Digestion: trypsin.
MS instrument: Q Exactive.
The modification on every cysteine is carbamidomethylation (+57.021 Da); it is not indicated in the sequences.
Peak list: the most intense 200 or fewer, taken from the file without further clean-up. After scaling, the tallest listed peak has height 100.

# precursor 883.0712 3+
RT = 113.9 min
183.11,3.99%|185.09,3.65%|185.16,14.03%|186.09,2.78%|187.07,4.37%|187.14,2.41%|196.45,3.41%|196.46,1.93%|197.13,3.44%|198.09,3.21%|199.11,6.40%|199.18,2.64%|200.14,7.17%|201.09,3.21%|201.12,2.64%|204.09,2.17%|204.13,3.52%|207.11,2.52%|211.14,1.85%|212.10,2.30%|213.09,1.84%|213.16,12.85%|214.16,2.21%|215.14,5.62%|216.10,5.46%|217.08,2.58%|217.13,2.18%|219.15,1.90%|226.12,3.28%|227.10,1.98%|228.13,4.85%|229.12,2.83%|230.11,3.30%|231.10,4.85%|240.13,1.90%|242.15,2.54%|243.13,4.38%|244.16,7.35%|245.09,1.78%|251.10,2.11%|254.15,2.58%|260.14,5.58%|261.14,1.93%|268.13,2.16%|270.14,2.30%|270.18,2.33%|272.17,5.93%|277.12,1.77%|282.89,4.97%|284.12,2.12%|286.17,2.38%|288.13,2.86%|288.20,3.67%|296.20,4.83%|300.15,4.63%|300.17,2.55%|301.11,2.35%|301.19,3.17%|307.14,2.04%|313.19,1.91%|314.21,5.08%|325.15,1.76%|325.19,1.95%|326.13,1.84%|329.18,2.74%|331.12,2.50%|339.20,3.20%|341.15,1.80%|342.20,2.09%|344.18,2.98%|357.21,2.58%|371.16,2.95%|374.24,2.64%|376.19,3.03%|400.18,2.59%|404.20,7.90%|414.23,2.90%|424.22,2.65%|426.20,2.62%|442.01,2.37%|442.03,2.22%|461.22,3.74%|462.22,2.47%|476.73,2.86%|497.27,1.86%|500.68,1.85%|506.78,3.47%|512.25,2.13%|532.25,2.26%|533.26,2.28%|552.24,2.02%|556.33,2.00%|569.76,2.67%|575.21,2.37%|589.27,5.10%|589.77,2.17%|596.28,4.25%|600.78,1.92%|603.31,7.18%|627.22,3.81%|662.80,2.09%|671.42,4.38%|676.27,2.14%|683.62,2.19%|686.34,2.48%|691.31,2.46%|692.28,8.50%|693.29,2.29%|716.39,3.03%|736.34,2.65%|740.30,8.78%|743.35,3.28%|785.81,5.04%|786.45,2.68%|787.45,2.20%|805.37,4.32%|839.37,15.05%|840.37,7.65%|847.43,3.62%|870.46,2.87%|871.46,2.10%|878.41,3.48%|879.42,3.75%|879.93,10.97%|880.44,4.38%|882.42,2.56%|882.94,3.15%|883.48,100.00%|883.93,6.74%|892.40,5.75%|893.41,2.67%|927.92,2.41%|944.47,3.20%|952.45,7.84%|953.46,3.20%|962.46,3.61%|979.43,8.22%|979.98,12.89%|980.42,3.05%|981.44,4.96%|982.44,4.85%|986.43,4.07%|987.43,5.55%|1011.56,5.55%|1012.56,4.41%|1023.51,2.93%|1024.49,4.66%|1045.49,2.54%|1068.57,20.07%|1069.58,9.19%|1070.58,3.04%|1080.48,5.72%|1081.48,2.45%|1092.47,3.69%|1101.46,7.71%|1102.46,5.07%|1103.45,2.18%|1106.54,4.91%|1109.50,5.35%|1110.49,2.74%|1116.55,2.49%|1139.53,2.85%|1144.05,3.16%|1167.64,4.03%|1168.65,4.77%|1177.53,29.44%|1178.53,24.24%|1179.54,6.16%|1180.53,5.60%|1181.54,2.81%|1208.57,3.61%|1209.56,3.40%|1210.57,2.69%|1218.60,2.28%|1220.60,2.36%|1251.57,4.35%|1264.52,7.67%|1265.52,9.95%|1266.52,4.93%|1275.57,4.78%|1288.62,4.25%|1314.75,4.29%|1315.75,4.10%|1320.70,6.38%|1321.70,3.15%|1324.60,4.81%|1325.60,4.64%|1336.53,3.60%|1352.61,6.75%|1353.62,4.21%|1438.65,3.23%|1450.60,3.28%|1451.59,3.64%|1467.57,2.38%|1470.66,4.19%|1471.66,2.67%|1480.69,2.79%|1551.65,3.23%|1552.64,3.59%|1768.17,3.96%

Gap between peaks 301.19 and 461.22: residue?
The spacing of 160.03 matches cysteine (C) with carbamidomethylation, whose residue mass is 160.03.

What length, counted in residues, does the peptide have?
Its length is 25 residues.

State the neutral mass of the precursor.
2646.192 Da, found by subtracting 1.00728 from the m/z and multiplying the difference by 3.

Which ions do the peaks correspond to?
244.16 y2 +PK | 301.19 y3 +G | 461.22 y4 +C | 532.25 y5 +A | 692.28 y6 +C | 805.37 y7 +I | 892.40 y8 +S | 979.43 y9 +S | 1080.48 y10 +T | 1177.53 y11 +P | 589.27 y11++ | 1324.60 y12 +F | 662.80 y12++ | 1438.65 y13 +N | 326.13 b3 +MGH | 627.22 b6 +GDE | 740.30 b7 +I | 839.37 b8 +V | 952.45 b9 +L | 476.73 b9++ | 1023.51 b10 +A | 512.25 b10++ | 569.76 b11++ +D | 1470.66 b14 +ANF | 878.41 b17++ +PTS | 596.28 b12-H2O++ | 300.15 internal LAD | 301.11 internal DAN | 342.20 internal EIV | 462.22 y4 isotope | 589.77 y11++ isotope | 840.37 b8 isotope | 893.41 y8 isotope | 953.46 b9 isotope | 1081.48 y10 isotope | 1178.53 y11 isotope | 1179.54 y11 2nd isotope | 1180.53 y11 3rd isotope | 1325.60 y12 isotope | 1471.66 b14 isotope

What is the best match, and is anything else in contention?
#1 MGHGDEIVLADANFPTSSICACGPK (99%)

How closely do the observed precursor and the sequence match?
By calculation the m/z is 883.0698, which means an error of +1.6 ppm.

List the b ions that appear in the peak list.
b3, b6, b7, b8, b9, b10, b11, b14 and b17.